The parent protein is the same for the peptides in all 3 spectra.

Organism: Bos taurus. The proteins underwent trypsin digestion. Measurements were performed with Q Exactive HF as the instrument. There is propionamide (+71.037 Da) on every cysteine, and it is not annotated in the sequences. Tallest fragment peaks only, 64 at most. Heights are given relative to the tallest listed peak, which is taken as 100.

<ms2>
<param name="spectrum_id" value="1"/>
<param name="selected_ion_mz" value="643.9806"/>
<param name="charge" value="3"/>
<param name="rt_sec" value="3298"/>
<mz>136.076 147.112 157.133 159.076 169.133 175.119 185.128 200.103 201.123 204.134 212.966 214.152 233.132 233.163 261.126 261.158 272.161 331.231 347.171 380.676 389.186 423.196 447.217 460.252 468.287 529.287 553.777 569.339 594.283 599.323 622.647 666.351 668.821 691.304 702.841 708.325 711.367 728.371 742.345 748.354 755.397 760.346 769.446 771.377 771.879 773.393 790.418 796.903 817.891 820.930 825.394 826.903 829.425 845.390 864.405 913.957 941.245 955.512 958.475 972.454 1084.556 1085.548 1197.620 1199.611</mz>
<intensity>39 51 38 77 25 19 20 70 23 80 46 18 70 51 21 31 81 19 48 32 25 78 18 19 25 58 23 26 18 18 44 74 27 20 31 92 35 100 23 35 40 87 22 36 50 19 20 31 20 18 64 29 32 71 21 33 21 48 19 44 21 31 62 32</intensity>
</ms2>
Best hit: M[Oxidation]IQHALDFIHNFNEGK - 99%
Fragment annotation:
m/z 147.112: y1
m/z 204.134: y2
m/z 233.132: a2
m/z 261.126: b2
m/z 347.171: b6-NH3^2
m/z 389.186: b3
m/z 423.196: y7^2
m/z 447.217: y4
m/z 594.283: y5
m/z 622.647: precursor-CH4SO^3
m/z 668.821: b11^2
m/z 691.304: y6-NH3
m/z 702.841: y12^2
m/z 708.325: y6
m/z 771.377: y13^2
m/z 771.879: y13^2+i
m/z 825.394: b7
m/z 826.903: y14-NH3^2
m/z 845.390: y7
m/z 958.475: y8
m/z 972.454: b8
m/z 1085.548: b9
Likely also present: SALFAQINQGESITHALK (3+, m/z 643.35): b2 159.076, b3 272.161, y3 331.231, y5 569.339, y9 955.512, y11 1197.620

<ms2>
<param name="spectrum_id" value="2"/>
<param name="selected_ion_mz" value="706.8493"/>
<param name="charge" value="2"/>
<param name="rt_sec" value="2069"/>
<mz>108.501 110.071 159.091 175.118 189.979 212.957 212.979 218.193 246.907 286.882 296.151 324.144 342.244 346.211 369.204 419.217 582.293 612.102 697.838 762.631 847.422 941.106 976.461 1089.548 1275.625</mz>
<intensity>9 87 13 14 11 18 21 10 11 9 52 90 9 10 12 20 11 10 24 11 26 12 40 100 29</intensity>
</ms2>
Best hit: HWLENSTEIQR - 99%
Fragment annotation:
m/z 110.071: imm(H)
m/z 159.091: imm(W)
m/z 175.118: y1
m/z 296.151: a2
m/z 324.144: b2
m/z 419.217: b3-H2O
m/z 697.838: precursor-H2O^2
m/z 847.422: y7
m/z 976.461: y8
m/z 1089.548: y9
m/z 1275.625: y10

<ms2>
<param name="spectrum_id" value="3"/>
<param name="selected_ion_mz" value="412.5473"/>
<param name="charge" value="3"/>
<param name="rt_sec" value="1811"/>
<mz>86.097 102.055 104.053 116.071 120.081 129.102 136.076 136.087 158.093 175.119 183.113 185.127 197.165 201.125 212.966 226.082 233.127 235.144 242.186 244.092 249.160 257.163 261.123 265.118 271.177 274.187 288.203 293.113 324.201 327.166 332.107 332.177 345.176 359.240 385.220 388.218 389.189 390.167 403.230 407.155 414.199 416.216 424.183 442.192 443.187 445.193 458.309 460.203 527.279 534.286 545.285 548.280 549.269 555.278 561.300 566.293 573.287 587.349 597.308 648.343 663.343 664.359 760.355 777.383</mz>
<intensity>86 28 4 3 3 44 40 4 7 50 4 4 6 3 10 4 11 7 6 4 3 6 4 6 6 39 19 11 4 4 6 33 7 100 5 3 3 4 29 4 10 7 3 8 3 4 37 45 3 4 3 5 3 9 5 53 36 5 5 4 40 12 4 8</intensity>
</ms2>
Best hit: KSEDLPYEVR - 99%
Fragment annotation:
m/z 86.097: imm(L/I)
m/z 102.055: imm(E)
m/z 136.076: imm(Y)
m/z 158.093: y1-NH3
m/z 175.119: y1
m/z 233.127: PY-CO internal
m/z 257.163: y2-NH3
m/z 261.123: PY internal
m/z 265.118: YE-CO internal
m/z 274.187: y2
m/z 293.113: YE internal
m/z 327.166: b3-H2O
m/z 332.107: SED internal
m/z 332.177: y5^2
m/z 345.176: b3
m/z 385.220: y3-H2O
m/z 390.167: PYE internal
m/z 403.230: y3
m/z 442.192: b4-H2O
m/z 445.193: SEDL internal
m/z 460.203: b4
m/z 548.280: y4-H2O
m/z 549.269: y4-NH3
m/z 555.278: b5-H2O
m/z 566.293: y4
m/z 573.287: b5
m/z 663.343: y5

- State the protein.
  Aspartoacylase (ASPA, P46446).

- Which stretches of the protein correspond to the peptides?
  HWLENSTEIQR (33-43), KSEDLPYEVR (82-91), MIQHALDFIHNFNEGK (198-213).

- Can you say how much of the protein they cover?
  37 of the 313 residues, or 12%.